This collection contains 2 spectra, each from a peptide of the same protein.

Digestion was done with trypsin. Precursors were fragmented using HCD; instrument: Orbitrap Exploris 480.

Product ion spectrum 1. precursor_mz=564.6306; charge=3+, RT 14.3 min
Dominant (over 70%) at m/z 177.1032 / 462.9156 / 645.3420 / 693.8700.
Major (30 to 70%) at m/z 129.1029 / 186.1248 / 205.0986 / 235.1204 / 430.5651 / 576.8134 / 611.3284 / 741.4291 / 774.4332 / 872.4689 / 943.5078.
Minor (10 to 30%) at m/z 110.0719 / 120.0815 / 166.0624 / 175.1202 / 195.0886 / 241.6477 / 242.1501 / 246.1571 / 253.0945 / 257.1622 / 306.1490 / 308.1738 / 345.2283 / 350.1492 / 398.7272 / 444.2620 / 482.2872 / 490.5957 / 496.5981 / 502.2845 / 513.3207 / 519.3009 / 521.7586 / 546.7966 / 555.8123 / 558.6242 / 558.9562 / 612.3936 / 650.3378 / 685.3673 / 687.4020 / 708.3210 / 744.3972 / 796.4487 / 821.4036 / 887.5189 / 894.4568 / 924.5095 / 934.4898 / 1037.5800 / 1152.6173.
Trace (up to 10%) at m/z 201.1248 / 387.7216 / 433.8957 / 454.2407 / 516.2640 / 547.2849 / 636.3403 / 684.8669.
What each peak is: 110.0719 = immonium H, 120.0815 = immonium F, 175.1202 = y1, 177.1032 = a2, 186.1248 = int(GK), 205.0986 = b2, 235.1204 = int(PH), 241.6477 = y4²⁺, 242.1501 = int(IQ), 246.1571 = y2, 253.0945 = int(HD), 306.1490 = b3, 308.1738 = int(HVA), 345.2283 = y3, 350.1492 = int(PHD), 398.7272 = y7²⁺, 454.2407 = y8-NH3²⁺, 462.9156 = y12³⁺, 482.2872 = y4, 496.5981 = y13³⁺, 519.3009 = y9²⁺, 558.6242 = p-H2O³⁺, 558.9562 = p-NH3³⁺, 576.8134 = y10²⁺, 611.3284 = y5, 636.3403 = y11-H2O²⁺, 645.3420 = y11²⁺, 684.8669 = y12-H2O²⁺, 685.3673 = y12-NH3²⁺, 693.8700 = y12²⁺, 744.3972 = y13²⁺, 796.4487 = y7, 924.5095 = y8, 1037.5800 = y9, 1152.6173 = y10
Match: GFTPHDIQGKEHVAR
Probability correct: 99%
Lower-ranked matches: none found

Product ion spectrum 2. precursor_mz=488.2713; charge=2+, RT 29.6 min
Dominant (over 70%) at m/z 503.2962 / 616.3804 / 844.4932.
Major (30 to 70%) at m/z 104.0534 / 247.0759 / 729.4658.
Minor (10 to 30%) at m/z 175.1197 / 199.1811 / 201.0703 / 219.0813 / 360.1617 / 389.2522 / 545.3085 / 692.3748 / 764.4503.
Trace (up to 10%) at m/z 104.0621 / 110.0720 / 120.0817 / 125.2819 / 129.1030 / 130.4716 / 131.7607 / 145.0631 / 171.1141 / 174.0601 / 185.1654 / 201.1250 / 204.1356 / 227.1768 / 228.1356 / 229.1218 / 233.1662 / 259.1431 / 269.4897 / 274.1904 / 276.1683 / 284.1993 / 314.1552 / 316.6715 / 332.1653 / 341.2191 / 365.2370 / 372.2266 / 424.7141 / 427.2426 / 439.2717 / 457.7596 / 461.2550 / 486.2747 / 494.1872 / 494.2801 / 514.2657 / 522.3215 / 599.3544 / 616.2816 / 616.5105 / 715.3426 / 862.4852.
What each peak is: 104.0534 = immonium M, 175.1197 = y1, 199.1811 = int(II-CO), 201.1250 = int(N(deam)I-CO), 219.0813 = a2, 227.1768 = int(II), 228.1356 = int(IN), 229.1218 = int(N(deam)I), 247.0759 = b2, 259.1431 = y2-NH3, 276.1683 = y2, 332.1653 = a3, 341.2191 = int(IIN), 360.1617 = b3, 365.2370 = y6²⁺, 372.2266 = y3-NH3, 389.2522 = y3, 486.2747 = y4-NH3, 503.2962 = y4, 599.3544 = y5-NH3, 616.3804 = y5, 729.4658 = y6, 844.4932 = y7
Match: MN(deam)IINLTR
Probability correct: 99%
Lower-ranked matches: none found

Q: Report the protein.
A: Heterodisulfide reductase subunit C (C3Y92_00555, A0A4P6HL63, Solidesulfovibrio carbinolicus).

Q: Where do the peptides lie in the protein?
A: MNIINLTR (1-8), GFTPHDIQGKEHVAR (161-175).

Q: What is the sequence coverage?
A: Residues covered: 23; residues in the protein: 186; coverage: 12%.